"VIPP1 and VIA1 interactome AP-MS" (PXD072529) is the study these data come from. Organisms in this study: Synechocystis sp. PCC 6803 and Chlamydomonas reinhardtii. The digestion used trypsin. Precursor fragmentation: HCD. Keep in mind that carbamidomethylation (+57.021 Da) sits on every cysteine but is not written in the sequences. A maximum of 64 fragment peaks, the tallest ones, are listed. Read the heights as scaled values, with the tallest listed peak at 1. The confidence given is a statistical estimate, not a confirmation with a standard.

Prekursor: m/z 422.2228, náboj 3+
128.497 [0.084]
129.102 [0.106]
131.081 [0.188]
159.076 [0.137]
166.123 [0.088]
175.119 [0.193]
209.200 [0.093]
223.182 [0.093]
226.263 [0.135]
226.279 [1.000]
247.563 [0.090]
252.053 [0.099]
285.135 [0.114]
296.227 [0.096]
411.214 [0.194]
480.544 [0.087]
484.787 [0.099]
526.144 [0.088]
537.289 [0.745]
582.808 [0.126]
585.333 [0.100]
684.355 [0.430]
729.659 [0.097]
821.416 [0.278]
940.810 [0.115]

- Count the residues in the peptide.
  11 residues in total.

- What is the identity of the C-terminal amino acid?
  Arginine, symbol R.

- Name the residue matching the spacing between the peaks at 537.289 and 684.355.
  Observed difference: 147.066. Matching residue: phenylalanine (F). Residue mass: 147.068.

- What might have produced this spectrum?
  TGVSVHFPQHR
Probability correct: 99%
Also possible: none close

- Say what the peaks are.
  131.081 -> a2+, 159.076 -> b2+, 175.119 -> y1+, 285.135 -> HF internal, 411.214 -> y6++, 537.289 -> y4+, 684.355 -> y5+, 821.416 -> y6+

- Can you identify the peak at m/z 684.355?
  The peak at m/z 684.355 is assigned to y5+, which represents the last 5 residues (FPQHR), charge 1+.

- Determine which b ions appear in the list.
  b2.